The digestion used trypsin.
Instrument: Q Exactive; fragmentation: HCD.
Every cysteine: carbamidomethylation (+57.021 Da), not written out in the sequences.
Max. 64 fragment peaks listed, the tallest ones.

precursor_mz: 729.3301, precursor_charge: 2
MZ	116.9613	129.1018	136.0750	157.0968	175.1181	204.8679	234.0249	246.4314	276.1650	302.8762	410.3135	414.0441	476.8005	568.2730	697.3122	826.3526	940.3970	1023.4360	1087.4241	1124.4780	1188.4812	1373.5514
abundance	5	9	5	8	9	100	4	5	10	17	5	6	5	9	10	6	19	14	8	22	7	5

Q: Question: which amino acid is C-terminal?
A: Arginine, written R.

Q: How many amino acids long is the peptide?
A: 12 amino acid residues.

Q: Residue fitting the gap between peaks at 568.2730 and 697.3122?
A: The spacing comes out at 129.0392. That corresponds to glutamate (E), residue mass 129.0426.

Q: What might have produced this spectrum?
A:
1. GVITM[Oxidation]NEEYETR [firm, 99%]

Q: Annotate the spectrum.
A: y1 = 175.1181, y2 = 276.1650, y4 = 568.2730, y5 = 697.3122, y6 = 826.3526, y7 = 940.3970, y8 = 1087.4241, y9 = 1188.4812, b2 = 157.0968, y8-CH4SO = 1023.4360, y9-CH4SO = 1124.4780, a2 = 129.1018, imm Y = 136.0750